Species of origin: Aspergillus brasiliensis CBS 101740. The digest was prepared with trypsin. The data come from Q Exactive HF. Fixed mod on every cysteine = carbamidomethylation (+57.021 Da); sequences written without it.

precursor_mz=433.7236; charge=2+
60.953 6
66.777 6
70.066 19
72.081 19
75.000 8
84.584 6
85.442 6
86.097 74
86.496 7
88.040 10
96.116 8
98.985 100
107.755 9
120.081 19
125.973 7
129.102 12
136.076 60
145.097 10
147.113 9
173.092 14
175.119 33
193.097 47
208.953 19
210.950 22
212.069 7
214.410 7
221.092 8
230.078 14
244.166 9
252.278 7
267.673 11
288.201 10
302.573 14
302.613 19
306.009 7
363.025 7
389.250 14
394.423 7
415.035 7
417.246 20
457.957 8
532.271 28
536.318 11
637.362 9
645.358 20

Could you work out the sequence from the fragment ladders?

Precursor: m/z 433.7236; charge: 2+; neutral mass: 865.433 Da.

y series | from C-terminus | start H2O + H+ (19.018):
y1 175.119: +156.101 = R
y2 288.201: +113.082 = L/I
y3 389.250: +101.049 = T
y4 536.318: +147.068 = F
y5 637.362: +101.044 = T
What remains between the final y ion and the whole peptide (MH+)? 229.08 = perhaps D + N (order unknown)

So far the sequence reads [gap 229.08]TFTLR, with masses in place of the unread parts. L stands for leucine or isoleucine, which have the same mass.

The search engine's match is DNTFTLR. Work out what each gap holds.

229.08: DN, 229.070 by calculation
The whole peptide comes to 865.429 Da, against 865.433 measured.

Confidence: 98%
Peaks accounted for:
86.097 imm L/I
88.040 a1
120.081 imm F
175.119 y1
212.069 b2-H2O
230.078 b2
288.201 y2
389.250 y3
536.318 y4
637.362 y5